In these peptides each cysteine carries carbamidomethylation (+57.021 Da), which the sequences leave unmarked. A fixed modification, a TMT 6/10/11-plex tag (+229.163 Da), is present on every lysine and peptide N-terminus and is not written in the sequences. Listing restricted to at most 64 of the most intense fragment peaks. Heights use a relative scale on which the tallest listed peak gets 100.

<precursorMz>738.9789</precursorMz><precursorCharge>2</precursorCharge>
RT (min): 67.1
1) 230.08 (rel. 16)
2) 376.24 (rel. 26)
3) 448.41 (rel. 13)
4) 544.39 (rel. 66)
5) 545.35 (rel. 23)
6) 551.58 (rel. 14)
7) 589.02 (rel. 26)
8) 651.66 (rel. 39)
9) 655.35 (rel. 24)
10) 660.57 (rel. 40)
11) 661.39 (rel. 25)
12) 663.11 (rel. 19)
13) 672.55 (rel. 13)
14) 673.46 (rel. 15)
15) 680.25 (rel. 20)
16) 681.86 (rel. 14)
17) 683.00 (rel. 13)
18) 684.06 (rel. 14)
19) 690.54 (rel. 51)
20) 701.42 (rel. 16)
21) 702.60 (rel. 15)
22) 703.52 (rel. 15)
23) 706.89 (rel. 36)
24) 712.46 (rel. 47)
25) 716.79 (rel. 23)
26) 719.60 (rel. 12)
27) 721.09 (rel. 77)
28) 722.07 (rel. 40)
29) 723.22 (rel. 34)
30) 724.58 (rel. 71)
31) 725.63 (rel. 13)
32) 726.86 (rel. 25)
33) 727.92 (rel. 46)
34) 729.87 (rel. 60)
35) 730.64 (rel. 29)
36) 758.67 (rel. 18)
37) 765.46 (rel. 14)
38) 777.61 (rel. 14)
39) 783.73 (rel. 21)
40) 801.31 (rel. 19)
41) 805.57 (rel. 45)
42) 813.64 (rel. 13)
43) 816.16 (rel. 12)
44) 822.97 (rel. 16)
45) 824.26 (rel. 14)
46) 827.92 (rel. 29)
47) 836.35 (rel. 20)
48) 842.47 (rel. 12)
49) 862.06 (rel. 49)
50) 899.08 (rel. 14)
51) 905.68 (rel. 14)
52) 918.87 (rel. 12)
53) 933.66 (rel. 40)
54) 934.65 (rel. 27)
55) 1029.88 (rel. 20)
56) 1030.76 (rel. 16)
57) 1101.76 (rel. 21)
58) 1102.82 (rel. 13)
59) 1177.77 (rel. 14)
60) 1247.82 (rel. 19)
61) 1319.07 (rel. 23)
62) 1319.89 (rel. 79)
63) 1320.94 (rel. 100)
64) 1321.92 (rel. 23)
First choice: AFKQPAK
Conf.: 99%
Mods: only the fixed ones
Chemical formula: C61[13C]12H120N13[15N]3O15
Calculated monoisotopic mass: 1475.9433 Da
Matched intensity: 25%
Bond coverage: 5 of 6
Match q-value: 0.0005
Protein match: Proliferation marker protein Ki-67 (MKI67, P46013)
Species: Homo sapiens
Measured neutral mass: 1475.943 Da
Peak annotations: y(3) (544.39); precursor-H2O^2 (729.87); b(3) (805.57); b(4) (933.66); b(4) isotope (934.65); y(1) (376.24); y(6)^2 (589.02); y(4)-NH3 (655.35); y(3) isotope (545.35); b(6) (1101.76); y(5) (1029.88); a(3) (777.61); b(6)^2 (551.58); b(2) (448.41); b(6) isotope (1102.82); y(4) (672.55)

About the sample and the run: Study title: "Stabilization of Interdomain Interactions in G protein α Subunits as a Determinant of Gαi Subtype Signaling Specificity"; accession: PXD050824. The biological source of the sample is Homo sapiens. Proximity-labeling proteomics compared the interaction partners of the closely related G protein subunits Gαi1 and Gαi2 to explain why Gαi1 engages targets such as PDZ-RhoGEF more strongly. Labeled proteins were digested on bead, multiplexed with TMT 11-plex and fractionated, so each run mixes all conditions. Proteins were cut into peptides with trypsin. Instrument and fragmentation method: Orbitrap Fusion, CID. Expect fragment mass errors of up to 0.5 m/z.